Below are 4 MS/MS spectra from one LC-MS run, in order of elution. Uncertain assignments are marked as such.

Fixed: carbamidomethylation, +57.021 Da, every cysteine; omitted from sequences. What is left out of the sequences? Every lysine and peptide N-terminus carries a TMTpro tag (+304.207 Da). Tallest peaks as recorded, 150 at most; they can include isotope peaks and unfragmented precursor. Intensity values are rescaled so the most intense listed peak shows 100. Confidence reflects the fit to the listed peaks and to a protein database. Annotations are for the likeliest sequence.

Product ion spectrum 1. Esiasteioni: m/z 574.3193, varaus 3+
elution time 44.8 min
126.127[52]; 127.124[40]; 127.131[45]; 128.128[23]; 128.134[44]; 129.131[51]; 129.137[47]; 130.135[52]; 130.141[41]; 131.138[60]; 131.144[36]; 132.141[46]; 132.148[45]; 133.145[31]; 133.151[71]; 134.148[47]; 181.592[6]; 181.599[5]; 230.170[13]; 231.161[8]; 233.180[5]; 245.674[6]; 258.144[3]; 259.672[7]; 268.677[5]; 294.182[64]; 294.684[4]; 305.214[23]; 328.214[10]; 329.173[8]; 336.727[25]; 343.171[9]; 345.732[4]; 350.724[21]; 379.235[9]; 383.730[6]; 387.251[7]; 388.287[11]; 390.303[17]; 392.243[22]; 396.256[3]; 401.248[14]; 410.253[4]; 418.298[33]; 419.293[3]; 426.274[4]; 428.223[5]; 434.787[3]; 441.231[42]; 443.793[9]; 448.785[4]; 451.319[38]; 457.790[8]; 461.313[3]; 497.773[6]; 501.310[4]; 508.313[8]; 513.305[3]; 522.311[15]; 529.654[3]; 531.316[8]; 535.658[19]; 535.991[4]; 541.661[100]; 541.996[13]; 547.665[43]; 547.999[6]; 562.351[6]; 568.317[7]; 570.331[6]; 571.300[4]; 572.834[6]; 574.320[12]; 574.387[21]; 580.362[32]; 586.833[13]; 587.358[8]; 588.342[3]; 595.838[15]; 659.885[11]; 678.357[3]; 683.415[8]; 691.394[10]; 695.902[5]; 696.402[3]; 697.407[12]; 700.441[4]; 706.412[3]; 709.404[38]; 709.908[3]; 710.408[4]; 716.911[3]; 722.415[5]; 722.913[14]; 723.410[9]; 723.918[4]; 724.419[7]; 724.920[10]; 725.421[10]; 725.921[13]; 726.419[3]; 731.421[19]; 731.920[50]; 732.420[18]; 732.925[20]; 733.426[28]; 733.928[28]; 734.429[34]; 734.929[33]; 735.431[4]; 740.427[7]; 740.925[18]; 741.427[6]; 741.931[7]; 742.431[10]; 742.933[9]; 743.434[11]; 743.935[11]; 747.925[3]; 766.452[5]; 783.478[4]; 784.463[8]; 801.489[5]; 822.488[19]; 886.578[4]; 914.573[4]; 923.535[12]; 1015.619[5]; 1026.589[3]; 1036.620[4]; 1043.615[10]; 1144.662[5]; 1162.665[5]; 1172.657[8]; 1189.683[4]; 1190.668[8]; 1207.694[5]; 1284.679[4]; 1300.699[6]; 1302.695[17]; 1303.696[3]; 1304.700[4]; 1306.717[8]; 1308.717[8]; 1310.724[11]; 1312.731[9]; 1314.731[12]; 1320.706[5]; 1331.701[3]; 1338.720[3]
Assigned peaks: 451.319 (y1 +K), 580.362 (y2 +E), 709.404 (y3 +E), 822.488 (y4 +L), 923.535 (y5 +T), 1036.620 (y6 +L), 461.313 (b1 +R), 231.161 (b1^2), 259.672 (b2^2 +G), 343.171 (b3^2 +S(+79.97)), 571.300 (b7^2), 562.351 (y2-H2O), 691.394 (y3-H2O), 1162.665 (y8-H3PO4), 501.310 (b2-NH3), 587.358 (b3-H3PO4), 294.182 (b3-H3PO4^2), 700.441 (b4-H3PO4), 350.724 (b4-H3PO4^2), 801.489 (b5-H3PO4), 401.248 (b5-H3PO4^2), 441.231 (b5-H2O^2), 914.573 (b6-H3PO4), 457.790 (b6-H3PO4^2), 497.773 (b6-H2O^2), 1043.615 (b7-H3PO4), 522.311 (b7-H3PO4^2), 1172.657 (b8-H3PO4), 586.833 (b8-H3PO4^2), 541.661 (parent-H3PO4^3), 568.317 (parent-H2O^3), 574.320 (parent^3), 305.214 (whole tag), 126.127 (tag reporter), 127.124 (tag reporter), 127.131 (tag reporter), 128.128 (tag reporter), 128.134 (tag reporter), 129.131 (tag reporter), 129.137 (tag reporter), 130.135 (tag reporter), 130.141 (tag reporter), 131.138 (tag reporter), 131.144 (tag reporter), 132.141 (tag reporter), 132.148 (tag reporter), 133.145 (tag reporter), 133.151 (tag reporter), 134.148 (tag reporter), 294.684 (b3-H3PO4^2 iso1), 541.996 (parent-H3PO4^3 iso1), 710.408 (y3 iso1)
Best match: RGS(+79.97)LTLEEK - 0.99

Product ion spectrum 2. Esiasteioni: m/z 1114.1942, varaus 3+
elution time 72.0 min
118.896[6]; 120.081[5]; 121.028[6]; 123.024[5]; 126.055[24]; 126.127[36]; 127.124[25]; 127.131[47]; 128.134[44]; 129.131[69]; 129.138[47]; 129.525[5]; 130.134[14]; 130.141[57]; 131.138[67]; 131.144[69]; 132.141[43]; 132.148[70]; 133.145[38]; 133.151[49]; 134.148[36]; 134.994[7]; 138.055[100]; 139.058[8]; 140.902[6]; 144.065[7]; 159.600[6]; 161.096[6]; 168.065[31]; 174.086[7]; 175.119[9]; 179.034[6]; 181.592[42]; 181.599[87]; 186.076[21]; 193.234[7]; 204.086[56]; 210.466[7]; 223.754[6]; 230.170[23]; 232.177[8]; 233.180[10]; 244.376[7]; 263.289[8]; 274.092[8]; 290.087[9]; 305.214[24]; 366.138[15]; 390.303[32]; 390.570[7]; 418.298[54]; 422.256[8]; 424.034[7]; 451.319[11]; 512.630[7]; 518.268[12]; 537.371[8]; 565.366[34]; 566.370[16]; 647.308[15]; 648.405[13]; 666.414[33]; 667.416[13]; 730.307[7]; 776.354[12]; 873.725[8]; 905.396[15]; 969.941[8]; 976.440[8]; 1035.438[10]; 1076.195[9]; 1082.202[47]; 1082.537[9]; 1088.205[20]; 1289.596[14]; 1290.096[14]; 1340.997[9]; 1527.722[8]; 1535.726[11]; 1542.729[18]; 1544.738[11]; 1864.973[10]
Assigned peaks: 175.119 (y1 +R), 518.268 (y5), 647.308 (y6 +E), 776.354 (y7 +E), 905.396 (y8 +E), 418.298 (b1 +L), 565.366 (b2 +F), 666.414 (b3 +T), 976.440 (y14-NH3^2), 648.405 (b3-H2O), 390.303 (a1), 537.371 (a2), 120.081 (imm(F)), 305.214 (whole tag), 126.127 (tag reporter), 127.124 (tag reporter), 127.131 (tag reporter), 128.134 (tag reporter), 129.131 (tag reporter), 129.138 (tag reporter), 130.134 (tag reporter), 130.141 (tag reporter), 131.138 (tag reporter), 131.144 (tag reporter), 132.141 (tag reporter), 132.148 (tag reporter), 133.145 (tag reporter), 133.151 (tag reporter), 134.148 (tag reporter), 566.370 (b2 iso1), 667.416 (b3 iso1)
Best match: LFTPT(+79.97)NSQVEEEDKEEEENATGR - 0.45; else LFTPTNS(+79.97)QVEEEDKEEEENATGR - 0.40; else LFT(+79.97)PTNSQVEEEDKEEEENATGR - 0.05
Same sequence; the site is what is uncertain.

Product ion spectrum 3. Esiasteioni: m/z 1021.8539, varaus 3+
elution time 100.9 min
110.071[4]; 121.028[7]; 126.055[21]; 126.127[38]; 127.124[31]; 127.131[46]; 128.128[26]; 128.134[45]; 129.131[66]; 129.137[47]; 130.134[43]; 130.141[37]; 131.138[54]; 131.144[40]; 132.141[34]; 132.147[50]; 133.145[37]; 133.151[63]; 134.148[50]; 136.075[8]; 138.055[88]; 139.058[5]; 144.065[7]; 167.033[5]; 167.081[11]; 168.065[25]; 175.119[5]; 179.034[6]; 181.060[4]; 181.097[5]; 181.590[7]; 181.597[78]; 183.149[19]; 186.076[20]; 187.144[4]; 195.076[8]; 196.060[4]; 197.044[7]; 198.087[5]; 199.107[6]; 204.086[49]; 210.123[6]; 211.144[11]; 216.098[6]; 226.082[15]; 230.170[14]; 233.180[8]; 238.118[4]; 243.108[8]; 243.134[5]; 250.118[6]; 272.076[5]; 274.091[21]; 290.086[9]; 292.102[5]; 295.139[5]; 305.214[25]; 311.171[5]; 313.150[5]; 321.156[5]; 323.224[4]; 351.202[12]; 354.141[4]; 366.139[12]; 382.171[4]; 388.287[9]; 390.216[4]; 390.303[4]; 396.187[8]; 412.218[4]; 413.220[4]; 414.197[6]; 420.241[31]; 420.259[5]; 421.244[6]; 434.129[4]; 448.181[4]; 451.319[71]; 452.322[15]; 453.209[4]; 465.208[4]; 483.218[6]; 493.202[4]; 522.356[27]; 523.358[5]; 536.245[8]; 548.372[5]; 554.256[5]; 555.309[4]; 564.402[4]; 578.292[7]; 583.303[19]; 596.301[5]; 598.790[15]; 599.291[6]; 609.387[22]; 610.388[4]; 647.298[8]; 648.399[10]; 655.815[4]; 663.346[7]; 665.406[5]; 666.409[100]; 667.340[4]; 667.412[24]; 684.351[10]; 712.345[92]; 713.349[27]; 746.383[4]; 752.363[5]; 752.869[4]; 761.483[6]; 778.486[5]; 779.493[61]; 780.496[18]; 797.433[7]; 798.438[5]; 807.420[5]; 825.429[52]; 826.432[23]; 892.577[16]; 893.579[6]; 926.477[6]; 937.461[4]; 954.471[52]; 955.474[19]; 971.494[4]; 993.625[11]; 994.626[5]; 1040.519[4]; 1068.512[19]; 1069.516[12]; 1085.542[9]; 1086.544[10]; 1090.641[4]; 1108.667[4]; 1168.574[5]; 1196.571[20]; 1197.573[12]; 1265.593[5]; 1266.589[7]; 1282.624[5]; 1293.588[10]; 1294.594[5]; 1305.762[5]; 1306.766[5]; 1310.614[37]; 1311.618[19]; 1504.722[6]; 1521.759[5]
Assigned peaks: 451.319 (y1 +K), 522.356 (y2 +A), 609.387 (y3 +S), 666.409 (y4 +G), 779.493 (y5 +L), 892.577 (y6 +L), 993.625 (y7 +T), 1305.762 (y10 +PTN), 420.241 (b1 +D), 583.303 (b2 +Y), 712.345 (b3 +E), 825.429 (b4 +I), 954.471 (b5 +E), 1068.512 (b6 +N), 1196.571 (b7 +Q), 1310.614 (b8 +N), 648.399 (y4-H2O), 761.483 (y5-H2O), 1090.641 (y8-NH3), 807.420 (b4-H2O), 1293.588 (b8-NH3), 555.309 (a2), 684.351 (a3), 797.433 (a4), 926.477 (a5), 1040.519 (a6), 1168.574 (a7), 1282.624 (a8), 181.097 (internal-PT-H2O), 183.149 (internal-PL-CO), 198.087 (internal-TN-H2O), 199.107 (internal-PT), 211.144 (internal-PL), 216.098 (internal-TN), 243.108 (internal-NQ), 243.134 (internal-EI), 295.139 (internal-PTN-H2O), 313.150 (internal-PTN), 414.197 (internal-PTNT), 136.075 (imm(Y)), 305.214 (whole tag), 126.127 (tag reporter), 127.124 (tag reporter), 127.131 (tag reporter), 128.128 (tag reporter), 128.134 (tag reporter), 129.131 (tag reporter), 129.137 (tag reporter), 130.134 (tag reporter), 130.141 (tag reporter), 131.138 (tag reporter), 131.144 (tag reporter), 132.141 (tag reporter), 132.147 (tag reporter), 133.145 (tag reporter), 133.151 (tag reporter), 134.148 (tag reporter), 421.244 (b1 iso1), 452.322 (y1 iso1), 523.358 (y2 iso1), 610.388 (y3 iso1), 667.412 (y4 iso1), 713.349 (b3 iso1), 780.496 (y5 iso1), 798.438 (a4 iso1), 826.432 (b4 iso1), 893.579 (y6 iso1), 955.474 (b5 iso1), 994.626 (y7 iso1), 1069.516 (b6 iso1), 1197.573 (b7 iso1), 1294.594 (b8-NH3 iso1), 1306.766 (y10 iso1), 1311.618 (b8 iso1)
Best match: DYEIENQNPLAS(+79.97)PTNTLLGSAK - 0.98

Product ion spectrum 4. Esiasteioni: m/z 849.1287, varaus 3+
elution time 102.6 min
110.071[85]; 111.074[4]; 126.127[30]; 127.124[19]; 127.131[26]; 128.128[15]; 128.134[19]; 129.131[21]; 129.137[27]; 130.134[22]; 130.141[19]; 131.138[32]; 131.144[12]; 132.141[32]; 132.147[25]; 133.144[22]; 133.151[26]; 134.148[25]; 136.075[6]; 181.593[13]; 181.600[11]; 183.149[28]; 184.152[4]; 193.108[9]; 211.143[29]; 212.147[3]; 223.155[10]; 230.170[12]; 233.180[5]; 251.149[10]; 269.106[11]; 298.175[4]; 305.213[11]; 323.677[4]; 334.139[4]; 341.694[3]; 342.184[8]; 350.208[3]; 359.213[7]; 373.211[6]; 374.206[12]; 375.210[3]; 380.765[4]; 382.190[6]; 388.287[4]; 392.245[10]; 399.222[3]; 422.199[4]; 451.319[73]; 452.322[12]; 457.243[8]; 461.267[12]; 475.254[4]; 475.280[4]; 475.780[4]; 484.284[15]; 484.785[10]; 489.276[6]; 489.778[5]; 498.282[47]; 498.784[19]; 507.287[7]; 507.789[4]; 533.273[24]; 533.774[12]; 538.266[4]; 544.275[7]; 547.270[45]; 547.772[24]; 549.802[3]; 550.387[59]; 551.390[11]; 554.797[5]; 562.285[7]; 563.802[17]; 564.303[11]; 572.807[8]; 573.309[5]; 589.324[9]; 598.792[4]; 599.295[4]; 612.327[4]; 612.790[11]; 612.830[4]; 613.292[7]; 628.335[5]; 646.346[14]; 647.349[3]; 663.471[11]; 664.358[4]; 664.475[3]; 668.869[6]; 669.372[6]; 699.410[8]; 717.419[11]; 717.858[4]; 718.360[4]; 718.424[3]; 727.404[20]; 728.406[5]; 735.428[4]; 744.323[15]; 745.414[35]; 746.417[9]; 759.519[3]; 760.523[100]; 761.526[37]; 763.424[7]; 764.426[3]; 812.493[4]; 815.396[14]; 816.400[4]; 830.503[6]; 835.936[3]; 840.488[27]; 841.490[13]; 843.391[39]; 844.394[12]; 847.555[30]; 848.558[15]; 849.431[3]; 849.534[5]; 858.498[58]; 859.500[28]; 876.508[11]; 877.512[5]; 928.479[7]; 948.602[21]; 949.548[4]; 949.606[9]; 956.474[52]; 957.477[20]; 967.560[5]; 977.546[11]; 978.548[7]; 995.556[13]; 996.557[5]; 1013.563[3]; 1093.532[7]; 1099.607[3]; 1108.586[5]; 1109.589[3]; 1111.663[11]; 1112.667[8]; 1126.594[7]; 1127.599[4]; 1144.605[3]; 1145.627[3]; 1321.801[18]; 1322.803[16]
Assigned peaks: 451.319 (y1 +K), 550.387 (y2 +V), 663.471 (y3 +I), 760.523 (y4 +P), 380.765 (y4^2), 948.602 (y6 +TS), 1111.663 (y7 +Y), 1321.801 (y9 +PL), 392.245 (b1 +S), 744.323 (b4 +S(+79.97)QG), 843.391 (b5 +V), 956.474 (b6 +L), 1093.532 (b7 +H), 547.270 (b7^2), 612.790 (b8^2 +M), 717.858 (b10^2 +PL), 461.267 (b2-H3PO4), 589.324 (b3-H3PO4), 646.346 (b4-H3PO4), 745.414 (b5-H3PO4), 858.498 (b6-H3PO4), 995.556 (b7-H3PO4), 498.282 (b7-H3PO4^2), 538.266 (b7-H2O^2), 1126.594 (b8-H3PO4), 563.802 (b8-H3PO4^2), 612.327 (b9-H3PO4^2), 668.869 (b10-H3PO4^2), 815.396 (a5), 928.479 (a6), 183.149 (internal-PL-CO), 211.143 (internal-PL), 223.155 (internal-LH-CO), 251.149 (internal-LH), 269.106 (internal-HM), 298.175 (internal-SPI), 342.184 (internal-MPL), 374.206 (internal-PLY), 382.190 (internal-LHM), 399.222 (internal-TSPI), 475.254 (internal-PLYT), 562.285 (internal-PLYTS), 110.071 (imm(H)), 136.075 (imm(Y)), 305.213 (whole tag), 126.127 (tag reporter), 127.124 (tag reporter), 127.131 (tag reporter), 128.128 (tag reporter), 128.134 (tag reporter), 129.131 (tag reporter), 129.137 (tag reporter), 130.134 (tag reporter), 130.141 (tag reporter), 131.138 (tag reporter), 131.144 (tag reporter), 132.141 (tag reporter), 132.147 (tag reporter), 133.144 (tag reporter), 133.151 (tag reporter), 134.148 (tag reporter), 111.074 (imm(H) iso1), 184.152 (internal-PL-CO iso1), 212.147 (internal-PL iso1), 375.210 (internal-PLY iso1), 452.322 (y1 iso1), 498.784 (b7-H3PO4^2 iso1), 547.772 (b7^2 iso1), 551.390 (y2 iso1), 564.303 (b8-H3PO4^2 iso1), 612.830 (b9-H3PO4^2 iso1), 613.292 (b8^2 iso1), 647.349 (b4-H3PO4 iso1), 664.475 (y3 iso1), 669.372 (b10-H3PO4^2 iso1), 718.360 (b10^2 iso1), 746.417 (b5-H3PO4 iso1), 761.526 (y4 iso1), 816.400 (a5 iso1), 844.394 (b5 iso1), 859.500 (b6-H3PO4 iso1), 949.606 (y6 iso1), 957.477 (b6 iso1), 996.557 (b7-H3PO4 iso1), 1112.667 (y7 iso1), 1127.599 (b8-H3PO4 iso1), 1322.803 (y9 iso1)
Best match: SS(+79.97)QGVLHMPLYTSPIVK - 0.95

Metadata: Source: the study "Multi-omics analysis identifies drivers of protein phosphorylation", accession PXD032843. Species: Mus musculus. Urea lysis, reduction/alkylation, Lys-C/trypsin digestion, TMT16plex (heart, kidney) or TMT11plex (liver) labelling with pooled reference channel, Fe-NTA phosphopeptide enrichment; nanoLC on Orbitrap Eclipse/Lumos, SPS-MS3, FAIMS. Recorded for this sample: strain: Collaborative Cross strains (mixed in multiplex); material: heart; treatment: fasted 6 hours; extract: Fe-NTA phosphopeptide enrichment; multiplexed samples: male and female mice of 58 Collaborative Cross strains plus pooled reference. Enzyme used for proteolysis: trypsin. The method of fragmentation was HCD.